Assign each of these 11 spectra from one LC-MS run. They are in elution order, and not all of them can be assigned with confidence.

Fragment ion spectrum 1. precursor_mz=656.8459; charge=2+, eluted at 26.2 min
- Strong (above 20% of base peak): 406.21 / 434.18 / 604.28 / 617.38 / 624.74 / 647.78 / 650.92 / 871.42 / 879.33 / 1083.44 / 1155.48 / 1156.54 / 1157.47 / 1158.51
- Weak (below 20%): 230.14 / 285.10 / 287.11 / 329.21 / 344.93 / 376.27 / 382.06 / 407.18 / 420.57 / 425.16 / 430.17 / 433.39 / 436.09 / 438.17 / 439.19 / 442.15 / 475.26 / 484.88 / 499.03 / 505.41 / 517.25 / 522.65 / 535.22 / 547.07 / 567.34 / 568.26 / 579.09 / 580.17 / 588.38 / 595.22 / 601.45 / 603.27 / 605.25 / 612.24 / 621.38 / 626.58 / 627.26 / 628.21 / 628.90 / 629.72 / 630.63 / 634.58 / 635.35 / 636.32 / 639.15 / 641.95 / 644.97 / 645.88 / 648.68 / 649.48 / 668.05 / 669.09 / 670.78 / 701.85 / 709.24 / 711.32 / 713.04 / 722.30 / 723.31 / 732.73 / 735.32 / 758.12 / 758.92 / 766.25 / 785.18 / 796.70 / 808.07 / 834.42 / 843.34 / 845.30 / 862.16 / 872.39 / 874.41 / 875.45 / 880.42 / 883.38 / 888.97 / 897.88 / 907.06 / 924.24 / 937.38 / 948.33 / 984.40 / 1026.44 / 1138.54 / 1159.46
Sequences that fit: {"(tmt)-GFP(ox)GPP(ox)GPP(ox)GR": 0.55, "(tmt)-GFP(ox)GPP(ox)GP(ox)PGR": 0.20, "something else": 0.25}
Observed mass: 1311.677 Da
Explained peaks under the best match: b1 (287.11), a2 (406.21), y4-NH3 (425.16), b2 (434.18), y4 (442.15), y6-NH3 (595.22), b4 (604.28), b4 M+1 (605.25), y6 (612.24), precursor-H2O^2 (647.78), y7 (709.24), y8 (766.25), b7 (871.42), b7 M+1 (872.39), y9 (879.33), y9 M+1 (880.42), y10 (1026.44), b10 (1138.54)

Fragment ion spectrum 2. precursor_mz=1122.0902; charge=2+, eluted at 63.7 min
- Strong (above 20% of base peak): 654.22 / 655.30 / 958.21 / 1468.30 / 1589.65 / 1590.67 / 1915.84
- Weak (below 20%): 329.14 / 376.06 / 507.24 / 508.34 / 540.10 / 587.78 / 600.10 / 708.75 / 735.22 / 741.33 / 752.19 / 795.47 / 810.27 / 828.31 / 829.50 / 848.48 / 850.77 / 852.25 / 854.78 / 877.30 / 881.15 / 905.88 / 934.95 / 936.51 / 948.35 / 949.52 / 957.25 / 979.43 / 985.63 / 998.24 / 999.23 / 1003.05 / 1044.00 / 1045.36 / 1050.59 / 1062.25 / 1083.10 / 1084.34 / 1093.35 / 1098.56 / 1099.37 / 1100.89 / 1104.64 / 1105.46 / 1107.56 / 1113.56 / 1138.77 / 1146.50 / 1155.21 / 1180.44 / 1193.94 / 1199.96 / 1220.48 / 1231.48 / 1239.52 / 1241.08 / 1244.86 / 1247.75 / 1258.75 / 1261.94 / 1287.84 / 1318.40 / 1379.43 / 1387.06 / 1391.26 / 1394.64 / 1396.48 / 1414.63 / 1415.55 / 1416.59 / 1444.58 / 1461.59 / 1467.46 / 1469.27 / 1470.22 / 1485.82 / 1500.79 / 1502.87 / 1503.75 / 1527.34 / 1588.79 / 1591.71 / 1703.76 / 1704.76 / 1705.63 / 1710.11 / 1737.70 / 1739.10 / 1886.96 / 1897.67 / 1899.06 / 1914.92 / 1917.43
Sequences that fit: {"(tmt)-VPLDSSPATC(cam)HNN(deam)IMK(tmt)": 0.40, "(tmt)-VPLDSSPATC(cam)HN(deam)NIMK(tmt)": 0.10, "something else": 0.50}
Observed mass: 2242.166 Da
Explained peaks under the best match: b1 (329.14), y1 (376.06), y2 (507.24), b4 (654.22), b4 M+1 (655.30), y4 (735.22), b5 (741.33), b6-H2O (810.27), b6 (828.31), b6 M+1 (829.50), y15^2 (958.21), y7 (1146.50), b10-H2O (1239.52), y9 (1318.40), b11 (1394.64), y10 (1415.55), y10 M+1 (1416.59), y12 (1589.65), y12 M+1 (1590.67), y15-NH3 (1897.67), y15 (1914.92)

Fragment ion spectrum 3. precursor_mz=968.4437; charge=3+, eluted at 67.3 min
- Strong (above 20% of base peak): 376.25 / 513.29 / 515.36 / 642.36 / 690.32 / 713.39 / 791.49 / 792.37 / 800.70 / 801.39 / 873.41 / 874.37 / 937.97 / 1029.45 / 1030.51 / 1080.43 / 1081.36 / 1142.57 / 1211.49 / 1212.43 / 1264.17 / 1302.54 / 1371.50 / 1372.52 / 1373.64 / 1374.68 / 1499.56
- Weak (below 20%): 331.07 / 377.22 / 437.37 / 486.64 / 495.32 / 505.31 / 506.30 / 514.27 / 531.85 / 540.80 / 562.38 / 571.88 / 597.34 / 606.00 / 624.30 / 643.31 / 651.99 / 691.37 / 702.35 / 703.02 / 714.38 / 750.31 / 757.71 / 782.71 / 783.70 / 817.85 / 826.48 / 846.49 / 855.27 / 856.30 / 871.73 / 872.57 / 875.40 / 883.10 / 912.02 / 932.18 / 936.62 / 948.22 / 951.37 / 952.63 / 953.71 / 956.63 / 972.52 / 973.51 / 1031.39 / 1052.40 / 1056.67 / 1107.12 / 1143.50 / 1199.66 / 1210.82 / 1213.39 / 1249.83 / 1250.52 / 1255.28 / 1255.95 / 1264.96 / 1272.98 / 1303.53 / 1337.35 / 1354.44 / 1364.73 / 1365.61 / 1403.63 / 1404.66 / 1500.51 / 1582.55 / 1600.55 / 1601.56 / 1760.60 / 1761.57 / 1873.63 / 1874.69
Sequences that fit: {"(tmt)-FQGQTC(cam)EMC(cam)QTC(cam)LGVC(cam)AEHK(tmt) isolated at M+1": 0.90}
Modified residues: a TMT 6/10/11-plex tag on the N-terminus, carbamidomethylation on C6, carbamidomethylation on C9, carbamidomethylation on C12, carbamidomethylation on C16 and a TMT 6/10/11-plex tag on K20; Formula: C113[13C]8H194N32[15N]2O38S5; Calculated mass: 2901.3106 Da; Bonds covered: 18 of 19; Observed mass: 2902.309 Da (M+1 peak)
Explained peaks: y1 (376.25), y5^2 (437.37), y6^2 (486.64), y2-H2O (495.32), b2 (505.31), b2 M+1 (506.30), y2 (513.29), y2 M+1 (514.27), y7^2 (515.36), b3 (562.38), y8^2 (571.88), y3-H2O (624.30), y3 (642.36), y9^2 (651.99), b4 (690.32), b4 M+1 (691.37), y10^2 (702.35), y4 (713.39), y4 M+1 (714.38), b10^2 (750.31), b5 (791.49), b5 M+1 (792.37), b11^2 (800.70), y12^2 (846.49), y5-NH3 (856.30), y5 (873.41), y5 M+1 (874.37), y13^2 (912.02), b6 (951.37), y6 (972.52), y6 M+1 (973.51), y7 (1029.45), y7 M+1 (1030.51), a7 (1052.40), y15^2 (1056.67), b7 (1080.43), b7 M+1 (1081.36), y16^2 (1107.12), y8 (1142.57), y8 M+1 (1143.50), y18^2 (1199.66), b8 (1211.49), b8 M+1 (1212.43), b19^2 (1264.17), y9 (1302.54), y9 M+1 (1303.53), b9-NH3 (1354.44), b9 (1371.50), b9 M+1 (1372.52), y10 (1403.63), y10 M+1 (1404.66), b10 (1499.56), b10 M+1 (1500.51), b11-H2O (1582.55), b11 (1600.55), b11 M+1 (1601.56), b12 (1760.60), b12 M+1 (1761.57), b13 (1873.63), b13 M+1 (1874.69)

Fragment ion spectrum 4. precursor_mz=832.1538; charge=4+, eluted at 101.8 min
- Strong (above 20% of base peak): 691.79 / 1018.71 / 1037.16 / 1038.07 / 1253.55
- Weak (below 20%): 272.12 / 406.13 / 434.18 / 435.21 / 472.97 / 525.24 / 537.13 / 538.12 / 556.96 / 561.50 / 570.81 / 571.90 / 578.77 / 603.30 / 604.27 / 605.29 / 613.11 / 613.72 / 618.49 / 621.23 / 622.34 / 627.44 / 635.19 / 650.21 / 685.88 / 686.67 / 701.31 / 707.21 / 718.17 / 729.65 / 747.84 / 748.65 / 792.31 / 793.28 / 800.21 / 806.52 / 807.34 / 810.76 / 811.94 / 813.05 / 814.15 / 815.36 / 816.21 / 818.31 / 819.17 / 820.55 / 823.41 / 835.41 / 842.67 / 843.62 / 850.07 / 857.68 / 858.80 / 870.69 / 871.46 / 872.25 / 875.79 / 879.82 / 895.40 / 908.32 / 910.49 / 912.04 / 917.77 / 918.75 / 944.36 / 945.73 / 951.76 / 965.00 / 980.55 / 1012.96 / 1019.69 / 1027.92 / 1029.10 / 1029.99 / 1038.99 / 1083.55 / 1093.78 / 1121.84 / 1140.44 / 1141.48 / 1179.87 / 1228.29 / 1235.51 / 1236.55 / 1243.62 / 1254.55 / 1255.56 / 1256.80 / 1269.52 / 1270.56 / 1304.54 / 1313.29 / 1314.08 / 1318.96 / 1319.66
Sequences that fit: {"(tmt)-GFP(ox)GPP(ox)GPDGLP(ox)GSM(ox)GPP(ox)GTP(ox)SVDHGFLVTR": 0.55, "(tmt)-GFP(ox)GPP(ox)GPDGLP(ox)GSMGP(ox)P(ox)GTP(ox)SVDHGFLVTR": 0.10, "something else": 0.35}
Observed mass: 3324.586 Da
Explained peaks under the best match: b2 (434.18), b2 M+1 (435.21), b10^2 (570.81), b4 (604.27), b4 M+1 (605.29), y11^2 (622.34), b11^2 (627.44), y20-H2O^3 or y20-NH3^3 (685.88), y20^3 (691.79), b5 (701.31), y15^2 (806.52), y24^3 (819.17), b7 (871.46), y17^2 or y27^3 (908.32), y29^3 (965.00), y20-H2O^2 (1027.92), y20^2 (1037.16), b10 (1140.44), b10 M+1 (1141.48), y24^2 (1228.29), b11 (1253.55), b11 M+1 (1254.55), y26^2 (1313.29)

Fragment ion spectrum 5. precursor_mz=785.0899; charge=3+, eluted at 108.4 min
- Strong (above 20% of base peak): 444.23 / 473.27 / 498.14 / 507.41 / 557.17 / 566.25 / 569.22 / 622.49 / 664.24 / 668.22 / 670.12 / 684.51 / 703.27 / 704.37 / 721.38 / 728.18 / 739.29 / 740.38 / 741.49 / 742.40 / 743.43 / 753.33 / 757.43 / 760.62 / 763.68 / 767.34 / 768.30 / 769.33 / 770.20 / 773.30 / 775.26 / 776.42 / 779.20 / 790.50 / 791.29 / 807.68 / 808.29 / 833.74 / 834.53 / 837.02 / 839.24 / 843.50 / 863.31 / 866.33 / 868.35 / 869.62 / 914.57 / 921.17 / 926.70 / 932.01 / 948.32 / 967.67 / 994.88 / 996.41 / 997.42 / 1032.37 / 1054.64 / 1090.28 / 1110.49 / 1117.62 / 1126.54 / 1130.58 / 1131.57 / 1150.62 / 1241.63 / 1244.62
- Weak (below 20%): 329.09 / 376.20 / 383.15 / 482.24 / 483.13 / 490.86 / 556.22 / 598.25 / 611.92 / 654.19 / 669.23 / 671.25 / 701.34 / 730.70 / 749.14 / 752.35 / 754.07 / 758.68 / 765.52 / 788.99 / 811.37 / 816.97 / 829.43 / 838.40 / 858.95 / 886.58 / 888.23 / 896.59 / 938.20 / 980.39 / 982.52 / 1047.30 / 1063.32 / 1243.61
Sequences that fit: {"(tmt)-TMIQSPSGVILQ(deam)EAADVHAR": 0.55, "(tmt)-TMIQ(deam)SPSGVILQEAADVHAR": 0.25, "(tmt)-TMIQSPSGVILQEAADVHAR isolated at M+1": 0.05, "something else": 0.15}
Observed mass: 2352.248 Da
Explained peaks under the best match: y3 (383.15), b2-H2O or b6^2 (444.23), y4 (482.24), y10^2 (556.22), b10^2 (622.49), y6 (668.22), b4 (703.27), b4 M+1 (704.37), y7 (739.29), b12^2 (743.43), precursor-H2O^3 (779.20), b5 (790.50), b14^2 (843.50), y8 (868.35), y9-NH3 (980.39), y9 (997.42), b18^2 (1054.64), b19^2 (1090.28), y10 (1110.49), b9 (1130.58), b10 (1243.61)

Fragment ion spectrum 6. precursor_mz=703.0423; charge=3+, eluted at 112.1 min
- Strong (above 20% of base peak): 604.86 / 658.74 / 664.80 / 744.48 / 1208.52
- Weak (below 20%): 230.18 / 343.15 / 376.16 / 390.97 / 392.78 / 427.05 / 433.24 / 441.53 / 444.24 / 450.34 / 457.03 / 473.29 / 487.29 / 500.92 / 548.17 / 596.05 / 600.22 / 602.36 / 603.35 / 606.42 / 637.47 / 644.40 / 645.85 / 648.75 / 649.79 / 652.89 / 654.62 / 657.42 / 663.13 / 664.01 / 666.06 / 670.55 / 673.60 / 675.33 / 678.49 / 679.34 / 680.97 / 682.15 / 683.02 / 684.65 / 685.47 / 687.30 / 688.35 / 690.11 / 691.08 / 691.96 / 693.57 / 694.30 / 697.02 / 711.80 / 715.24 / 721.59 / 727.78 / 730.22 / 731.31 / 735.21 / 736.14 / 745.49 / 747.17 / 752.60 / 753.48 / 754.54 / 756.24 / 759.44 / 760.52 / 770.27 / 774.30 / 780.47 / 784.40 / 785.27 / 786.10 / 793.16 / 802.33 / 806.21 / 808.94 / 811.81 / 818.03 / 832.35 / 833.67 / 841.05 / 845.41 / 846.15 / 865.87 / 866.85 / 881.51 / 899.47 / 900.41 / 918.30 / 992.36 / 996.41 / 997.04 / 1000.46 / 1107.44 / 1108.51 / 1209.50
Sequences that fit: {"(tmt)-TLPSGC(cam)FN(deam)TPSIEK(tmt)P": 0.98}
Modified residues: a TMT 6/10/11-plex tag on the N-terminus, carbamidomethylation on C6, deamidation on N8 and a TMT 6/10/11-plex tag on K14; Formula: C88[13C]8H153N19[15N]2O29S; Calculated mass: 2106.1073 Da; Bonds covered: 8 of 14; Observed mass: 2106.105 Da
Explained peaks: b2 (444.24), y6^2 (450.34), y2 (473.29), y3 (602.36), y3 M+1 (603.35), b9^2 (604.86), b12-H2O^2 (744.48), b12^2 (753.48), b13^2 (818.03), b6 (845.41), y6 (899.47), y6 M+1 (900.41), b7 (992.36), b14^2 (996.41), y7 (1000.46), b8 (1107.44), b8 M+1 (1108.51), b9 (1208.52), b9 M+1 (1209.50)

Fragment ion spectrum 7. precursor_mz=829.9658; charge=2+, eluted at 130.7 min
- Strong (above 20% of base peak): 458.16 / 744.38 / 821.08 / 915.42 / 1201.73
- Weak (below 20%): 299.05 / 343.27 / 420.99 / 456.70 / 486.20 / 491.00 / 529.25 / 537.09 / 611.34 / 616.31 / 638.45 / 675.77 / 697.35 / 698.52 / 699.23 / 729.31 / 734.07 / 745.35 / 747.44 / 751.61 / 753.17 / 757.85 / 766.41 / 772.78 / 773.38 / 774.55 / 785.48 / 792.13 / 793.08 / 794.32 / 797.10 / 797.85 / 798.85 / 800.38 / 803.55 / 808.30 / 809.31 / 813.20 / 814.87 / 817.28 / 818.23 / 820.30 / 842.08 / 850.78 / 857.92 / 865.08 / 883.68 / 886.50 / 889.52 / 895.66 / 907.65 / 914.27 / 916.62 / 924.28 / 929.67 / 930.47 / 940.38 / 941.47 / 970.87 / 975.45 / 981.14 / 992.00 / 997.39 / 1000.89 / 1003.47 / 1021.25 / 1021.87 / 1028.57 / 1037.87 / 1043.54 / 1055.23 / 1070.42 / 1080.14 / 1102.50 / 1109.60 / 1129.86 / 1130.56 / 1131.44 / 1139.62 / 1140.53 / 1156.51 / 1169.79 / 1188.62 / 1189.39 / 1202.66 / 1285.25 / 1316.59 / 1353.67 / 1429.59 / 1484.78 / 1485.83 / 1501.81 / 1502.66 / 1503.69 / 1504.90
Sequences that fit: {"(tmt)-LN(deam)ASIADLQSQLR": 0.99}
Modified residues: a TMT 6/10/11-plex tag on the N-terminus and deamidation on N2; Formula: C68[13C]4H124N19[15N]O24; Calculated mass: 1657.9202 Da; Bonds covered: 10 of 12; Observed mass: 1657.917 Da
Explained peaks: b1 (343.27), y8-H2O^2 (456.70), b2 (458.16), y4-NH3 (486.20), b3 (529.25), b4 (616.31), b5 (729.31), y6 (744.38), y6 M+1 (745.35), b6 (800.38), precursor-H2O^2 (821.08), b7 (915.42), b7 M+1 (916.62), y8 (930.47), b8 (1028.57), y9 (1043.54), y10 (1130.56), y10 M+1 (1131.44), b9-NH3 (1139.62), b9 (1156.51), y11 (1201.73), y11 M+1 (1202.66), y12 (1316.59), b11-H2O (1353.67), b12 (1484.78), b12 M+1 (1485.83)

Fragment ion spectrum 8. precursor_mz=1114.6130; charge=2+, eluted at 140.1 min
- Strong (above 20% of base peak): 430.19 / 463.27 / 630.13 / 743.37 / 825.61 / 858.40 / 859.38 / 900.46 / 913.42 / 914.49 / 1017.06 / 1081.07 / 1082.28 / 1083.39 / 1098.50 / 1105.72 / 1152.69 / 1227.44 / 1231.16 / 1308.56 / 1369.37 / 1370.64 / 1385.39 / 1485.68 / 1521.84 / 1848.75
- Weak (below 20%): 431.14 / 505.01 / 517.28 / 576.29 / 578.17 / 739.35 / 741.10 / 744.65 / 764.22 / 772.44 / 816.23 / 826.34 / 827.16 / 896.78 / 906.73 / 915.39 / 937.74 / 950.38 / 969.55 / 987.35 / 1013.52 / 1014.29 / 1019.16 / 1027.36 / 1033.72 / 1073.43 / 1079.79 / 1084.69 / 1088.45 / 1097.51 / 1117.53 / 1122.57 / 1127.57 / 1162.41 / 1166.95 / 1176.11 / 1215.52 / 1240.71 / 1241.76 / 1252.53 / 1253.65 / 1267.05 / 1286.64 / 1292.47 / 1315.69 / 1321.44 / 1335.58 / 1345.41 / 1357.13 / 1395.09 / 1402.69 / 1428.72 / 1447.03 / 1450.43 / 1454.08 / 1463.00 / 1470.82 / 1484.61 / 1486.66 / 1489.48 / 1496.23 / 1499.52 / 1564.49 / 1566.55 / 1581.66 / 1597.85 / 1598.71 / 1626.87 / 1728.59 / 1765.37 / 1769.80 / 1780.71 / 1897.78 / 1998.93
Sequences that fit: no reliable match
Observed mass: 2227.211 Da

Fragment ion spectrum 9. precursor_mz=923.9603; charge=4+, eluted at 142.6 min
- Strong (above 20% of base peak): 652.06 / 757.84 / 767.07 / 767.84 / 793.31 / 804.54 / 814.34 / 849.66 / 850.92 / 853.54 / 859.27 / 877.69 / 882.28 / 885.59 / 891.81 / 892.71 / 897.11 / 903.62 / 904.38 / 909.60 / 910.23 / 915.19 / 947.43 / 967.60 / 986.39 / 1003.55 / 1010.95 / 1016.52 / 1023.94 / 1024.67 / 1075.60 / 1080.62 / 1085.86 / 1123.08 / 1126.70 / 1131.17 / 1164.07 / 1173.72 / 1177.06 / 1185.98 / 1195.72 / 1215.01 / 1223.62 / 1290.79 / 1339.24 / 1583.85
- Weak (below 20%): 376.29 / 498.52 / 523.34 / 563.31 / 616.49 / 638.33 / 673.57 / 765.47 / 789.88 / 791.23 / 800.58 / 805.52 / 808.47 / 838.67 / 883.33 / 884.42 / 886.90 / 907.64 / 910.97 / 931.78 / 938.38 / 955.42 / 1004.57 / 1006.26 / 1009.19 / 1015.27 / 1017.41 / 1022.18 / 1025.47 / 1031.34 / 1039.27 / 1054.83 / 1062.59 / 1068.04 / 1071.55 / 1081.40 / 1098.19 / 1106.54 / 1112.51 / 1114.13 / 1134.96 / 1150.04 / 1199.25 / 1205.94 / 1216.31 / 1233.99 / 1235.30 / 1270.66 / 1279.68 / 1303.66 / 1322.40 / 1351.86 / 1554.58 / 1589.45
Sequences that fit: unassigned
Observed mass: 3691.812 Da

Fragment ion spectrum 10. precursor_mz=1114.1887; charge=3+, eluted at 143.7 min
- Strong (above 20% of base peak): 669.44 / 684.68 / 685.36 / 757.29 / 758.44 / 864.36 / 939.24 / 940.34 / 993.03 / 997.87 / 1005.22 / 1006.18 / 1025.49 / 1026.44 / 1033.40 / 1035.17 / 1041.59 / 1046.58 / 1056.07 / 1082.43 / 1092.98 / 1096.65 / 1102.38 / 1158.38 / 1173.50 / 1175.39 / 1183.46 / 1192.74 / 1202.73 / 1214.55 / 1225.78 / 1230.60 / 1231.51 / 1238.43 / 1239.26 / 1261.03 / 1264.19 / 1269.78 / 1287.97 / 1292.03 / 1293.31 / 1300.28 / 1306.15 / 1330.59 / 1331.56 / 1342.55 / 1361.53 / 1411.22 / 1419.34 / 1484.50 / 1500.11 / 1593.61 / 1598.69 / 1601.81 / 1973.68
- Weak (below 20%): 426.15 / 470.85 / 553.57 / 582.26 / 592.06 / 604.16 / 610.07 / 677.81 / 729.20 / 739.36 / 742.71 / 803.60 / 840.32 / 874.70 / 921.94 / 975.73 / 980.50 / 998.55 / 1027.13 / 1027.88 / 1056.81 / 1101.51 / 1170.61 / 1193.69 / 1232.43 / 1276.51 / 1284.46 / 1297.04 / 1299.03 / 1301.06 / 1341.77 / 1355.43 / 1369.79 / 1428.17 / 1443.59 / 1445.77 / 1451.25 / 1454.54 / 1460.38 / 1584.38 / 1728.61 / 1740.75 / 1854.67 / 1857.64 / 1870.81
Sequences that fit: {"(tmt)-LWLDNTENDLNQGDDHGFSPLHWAC(cam)R isolated at M+1": 0.90}
Modified residues: a TMT 6/10/11-plex tag on the N-terminus and carbamidomethylation on C25; Formula: C143[13C]4H212N41[15N]O46S; Calculated mass: 3338.5366 Da; Bonds covered: 11 of 25; Observed mass: 3339.544 Da (M+1 peak)
Explained peaks: y4 (592.06), y5 (729.20), b4-H2O (739.36), b4 (757.29), b4 M+1 (758.44), y7 (939.24), y8 (1026.44), b16-H2O^2 (1046.58), b7 (1101.51), y9 (1173.50), y10 (1230.60), y10 M+1 (1231.51), y22^2 (1292.03), b21-H2O^2 (1297.04), b21^2 (1306.15), b9 (1330.59), b9 M+1 (1331.56), b10 (1443.59), b14 (1857.64)

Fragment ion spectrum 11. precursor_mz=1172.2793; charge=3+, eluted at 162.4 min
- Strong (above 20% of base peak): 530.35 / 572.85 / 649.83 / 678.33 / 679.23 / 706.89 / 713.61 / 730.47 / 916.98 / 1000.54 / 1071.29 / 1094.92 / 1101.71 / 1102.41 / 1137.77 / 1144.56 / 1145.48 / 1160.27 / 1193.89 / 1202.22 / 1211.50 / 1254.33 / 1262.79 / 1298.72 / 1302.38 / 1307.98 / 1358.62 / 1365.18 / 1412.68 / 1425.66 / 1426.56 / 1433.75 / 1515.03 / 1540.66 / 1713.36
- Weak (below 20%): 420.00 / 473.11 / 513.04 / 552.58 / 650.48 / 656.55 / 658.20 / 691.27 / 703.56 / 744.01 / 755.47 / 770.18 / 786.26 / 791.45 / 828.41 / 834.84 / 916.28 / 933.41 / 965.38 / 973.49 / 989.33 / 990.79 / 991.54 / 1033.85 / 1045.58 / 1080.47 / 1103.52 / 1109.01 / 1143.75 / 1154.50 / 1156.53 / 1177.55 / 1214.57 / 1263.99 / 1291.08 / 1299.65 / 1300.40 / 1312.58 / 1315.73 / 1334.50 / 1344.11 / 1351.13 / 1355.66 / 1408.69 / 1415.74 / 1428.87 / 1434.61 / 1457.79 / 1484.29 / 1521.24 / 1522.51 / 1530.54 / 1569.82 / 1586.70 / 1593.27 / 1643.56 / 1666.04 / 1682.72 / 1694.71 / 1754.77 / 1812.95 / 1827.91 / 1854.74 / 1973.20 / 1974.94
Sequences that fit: {"(tmt)-ELEQVC(cam)NPIISGLYQGAGGPGPGGFGAQGPK(tmt) isolated at M+1": 0.80, "(tmt)-ELEQVC(cam)NPIISGLYQ(deam)GAGGPGPGGFGAQGPK(tmt)": 0.05}
Observed mass: 3513.816 Da (M+1 peak)
Explained peaks under the best match: y2 (473.11), y3 (530.35), y10^2 (572.85), y12^2 (649.83), y4 (658.20), y13^2 (678.33), y14^2 (706.89), y6 (786.26), b5 (828.41), y17^2 (834.84), y7 (933.41), y8-NH3 or y19^2 (973.49), b18^2 (1080.47), y22^2 (1101.71), b7 (1102.41), b7 M+1 (1103.52), b19^2 (1109.01), y10 (1144.56), b23^2 (1262.79), b24^2 (1291.08), y12 (1298.72), y12 M+1 (1299.65), b9 (1312.58), y26^2 (1344.11), y13 (1355.66), b10-NH3 (1408.69), y14 (1412.68), b10 (1425.66), b10 M+1 (1426.56), b27^2 (1428.87), b29^2 (1521.24), y16 (1540.66), b12 or b30^2 (1569.82), b13 (1682.72), b14-H2O (1827.91)

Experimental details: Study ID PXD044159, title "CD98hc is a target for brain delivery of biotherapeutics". Origin (species): Homo sapiens. Brain capillaries lysed in DDM buffer, sonicated, reduced/alkylated, TCA-precipitated, LysC/trypsin digested, TMT 10-plex labelled, pooled, high-pH reversed-phase fractionated into 8 fractions; LC-MS2/MS3 on Orbitrap Fusion. Enzyme used for proteolysis: trypsin. MS2 spectra: CID, acquired on Orbitrap Fusion. Expect fragment mass errors of up to 0.5 m/z.